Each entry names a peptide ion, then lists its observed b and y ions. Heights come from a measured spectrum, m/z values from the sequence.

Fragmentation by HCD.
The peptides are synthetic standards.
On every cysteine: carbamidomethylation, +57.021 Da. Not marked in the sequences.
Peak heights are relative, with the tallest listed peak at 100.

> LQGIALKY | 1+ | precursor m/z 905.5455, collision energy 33
242.15 = 100 (b2); 299.17 = 95 (b3); 310.18 = 97 (y2); 412.26 = 20 (b4); 423.26 = 18 (y3); 483.29 = 51 (b5); 494.30 = 32 (y4); 596.38 = 14 (b6); 607.38 = 3 (y5); 664.40 = 23 (y6);
724.47 = 8 (b7); 792.46 = 2 (y7)

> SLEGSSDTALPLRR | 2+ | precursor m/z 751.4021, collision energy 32
175.12 = 40 (y1); 201.12 = 34 (b2); 330.17 = 7 (b3); 387.19 = 4 (b4); 413.77 = 100 (y7(2+)); 471.28 = 3 (y8(2+)); 474.22 = 2 (b5); 514.80 = 3 (y9(2+)); 541.36 = 18 (y4); 558.31 = 3 (y10(2+));
586.82 = 59 (y11(2+)); 651.34 = 22 (y12(2+)); 654.44 = 4 (y5); 676.28 = 6 (b7); 707.89 = 6 (y13(2+)); 725.48 = 3 (y6); 777.33 = 1 (b8); 826.53 = 17 (y7); 848.36 = 4 (b9); 941.55 = 3 (y8);
961.45 = 2 (b10); 1028.58 = 3 (y9); 1115.62 = 2 (y10); 1172.64 = 4 (y11); 1301.68 = 2 (y12); 1327.69 = 14 (b13)

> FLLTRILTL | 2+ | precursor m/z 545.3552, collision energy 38
132.10 = 6 (y1); 261.16 = 16 (b2); 316.20 = 1 (b5(2+)); 615.42 = 5 (y5); 631.39 = 12 (b5); 716.47 = 41 (y6); 744.48 = 7 (b6); 829.55 = 100 (y7); 857.56 = 7 (b7); 942.63 = 16 (y8);
958.61 = 2 (b8)

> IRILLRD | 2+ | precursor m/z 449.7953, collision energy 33
134.04 = 9 (y1); 270.19 = 24 (b2); 290.15 = 5 (y2); 383.28 = 76 (b3); 393.25 = 14 (y6(2+)); 403.23 = 12 (y3); 496.36 = 51 (b4); 516.31 = 35 (y4); 609.44 = 41 (b5); 629.40 = 100 (y5)

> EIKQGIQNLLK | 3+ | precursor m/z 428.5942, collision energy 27
147.11 = 41 (y1); 187.14 = 1 (y3(2+)); 243.13 = 3 (b2); 260.20 = 44 (y2); 308.19 = 10 (y5(2+)); 335.20 = 3 (b6(2+)); 364.74 = 4 (y6(2+)); 373.28 = 21 (y3); 487.32 = 63 (y4); 521.32 = 27 (y9(2+));
556.31 = 8 (b5); 577.87 = 4 (y10(2+)); 615.38 = 100 (y5); 669.39 = 4 (b6); 728.47 = 3 (y6); 785.49 = 5 (y7); 913.55 = 3 (y8)

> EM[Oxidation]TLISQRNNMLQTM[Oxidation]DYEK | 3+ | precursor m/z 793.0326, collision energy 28
277.09 = 15 (b2); 802.33 = 15 (y6); 887.40 = 100 (y14(2+)); 930.39 = 15 (y7); 943.94 = 62 (y15(2+)); 1000.48 = 23 (y16(2+)); 1043.47 = 15 (y8); 1051.01 = 46 (y17(2+))

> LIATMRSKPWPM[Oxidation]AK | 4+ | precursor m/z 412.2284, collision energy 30
147.11 = 15 (y1); 218.15 = 11 (y2); 227.18 = 9 (b2); 231.62 = 3 (y4(2+)); 365.19 = 4 (y3); 373.19 = 27 (y6(2+)); 450.23 = 7 (y11(3+)); 462.24 = 98 (y4); 473.91 = 100 (y12(3+)); 480.75 = 2 (y8(2+));
511.61 = 27 (y13(3+)); 592.83 = 6 (b10(2+)); 624.32 = 15 (y10(2+)); 648.32 = 14 (y5); 674.85 = 43 (y11(2+)); 710.37 = 52 (y12(2+)); 745.37 = 21 (y6); 960.50 = 3 (y8)

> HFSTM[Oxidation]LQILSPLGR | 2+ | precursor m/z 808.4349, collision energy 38
175.12 = 16 (y1); 232.14 = 5 (y2); 285.13 = 100 (b2); 372.17 = 7 (b3); 431.20 = 1 (b7(2+)); 442.28 = 21 (y4); 473.21 = 2 (b4); 529.31 = 20 (y5); 620.25 = 3 (b5); 642.39 = 18 (y6);
733.33 = 2 (b6); 755.48 = 16 (y7); 861.39 = 3 (b7); 883.54 = 16 (y8); 996.62 = 15 (y9); 1331.74 = 5 (y12)

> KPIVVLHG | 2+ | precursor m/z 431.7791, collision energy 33
213.10 = 100 (y2); 226.15 = 8 (b2); 326.18 = 35 (y3); 339.24 = 8 (b3); 367.73 = 32 (y7(2+)); 394.26 = 4 (b7(2+)); 425.25 = 19 (y4); 438.31 = 10 (b4); 524.32 = 47 (y5); 537.38 = 12 (b5);
637.40 = 27 (y6); 650.46 = 26 (b6); 734.46 = 47 (y7)

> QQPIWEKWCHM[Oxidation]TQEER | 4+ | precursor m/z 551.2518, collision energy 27
175.12 = 3 (y1); 257.12 = 8 (b2); 304.16 = 7 (y2); 431.51 = 1 (y9(3+)); 433.20 = 3 (y3); 474.21 = 2 (y10(3+)); 517.22 = 4 (y11(3+)); 553.72 = 4 (y8(2+)); 561.26 = 4 (y4); 579.25 = 23 (y12(3+));
616.94 = 8 (y13(3+)); 646.76 = 9 (y9(2+)); 649.29 = 100 (y14(3+)); 662.31 = 8 (y5); 710.81 = 7 (y10(2+)); 775.33 = 7 (y11(2+)); 809.35 = 2 (y6); 868.37 = 23 (y12(2+)); 924.91 = 3 (y13(2+))

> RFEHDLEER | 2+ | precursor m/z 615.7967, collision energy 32
175.12 = 65 (y1); 304.16 = 100 (y2); 343.16 = 10 (b5(2+)); 399.69 = 11 (y6(2+)); 433.22 = 23 (b3); 464.21 = 11 (y7(2+)); 528.74 = 10 (b8(2+)); 537.75 = 8 (y8(2+)); 546.29 = 83 (y4); 570.28 = 10 (b4);
661.32 = 8 (y5); 685.31 = 80 (b5); 798.37 = 31 (y6); 927.42 = 69 (y7); 1056.47 = 27 (b8); 1074.49 = 25 (y8)

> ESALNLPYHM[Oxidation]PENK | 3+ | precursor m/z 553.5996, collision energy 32
131.08 = 3 (y2(2+)); 147.11 = 10 (y1); 217.08 = 6 (b2); 244.13 = 3 (y4(2+)); 261.16 = 21 (y2); 288.12 = 4 (b3); 386.18 = 10 (y6(2+)); 467.71 = 9 (y7(2+)); 487.25 = 24 (y4); 516.23 = 100 (y8(2+));
572.78 = 36 (y9(2+)); 629.80 = 30 (y10(2+)); 634.29 = 13 (y5); 686.34 = 13 (y11(2+)); 721.86 = 8 (y12(2+)); 765.37 = 2 (y13(2+)); 771.35 = 21 (y6); 934.41 = 8 (y7); 1031.46 = 41 (y8)

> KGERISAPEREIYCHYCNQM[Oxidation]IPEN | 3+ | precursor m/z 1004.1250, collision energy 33
133.06 = 10 (y1); 262.10 = 22 (y2); 359.16 = 100 (y3); 471.27 = 17 (b4); 472.24 = 5 (y4); 562.81 = 7 (b10(2+)); 627.33 = 16 (b11(2+)); 683.88 = 8 (b12(2+)); 742.42 = 10 (b7); 765.41 = 24 (b13(2+));
845.42 = 30 (b14(2+)); 913.95 = 61 (b15(2+)); 968.52 = 10 (b9); 995.48 = 18 (b16(2+))

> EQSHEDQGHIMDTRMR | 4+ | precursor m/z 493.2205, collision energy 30
175.12 = 3 (y1); 258.11 = 1 (b2); 282.16 = 100 (y4(2+)); 306.16 = 2 (y2); 353.84 = 2 (y8(3+)); 405.19 = 4 (y6(2+)); 461.73 = 10 (y7(2+)); 524.71 = 3 (b9(2+)); 530.26 = 4 (y8(2+)); 542.58 = 6 (y13(3+));
558.77 = 5 (y9(2+)); 571.59 = 9 (y14(3+)); 581.25 = 1 (b10(2+)); 622.80 = 3 (y10(2+)); 680.32 = 3 (y11(2+)); 704.28 = 4 (b12(2+)); 726.27 = 2 (b6); 744.84 = 7 (y12(2+))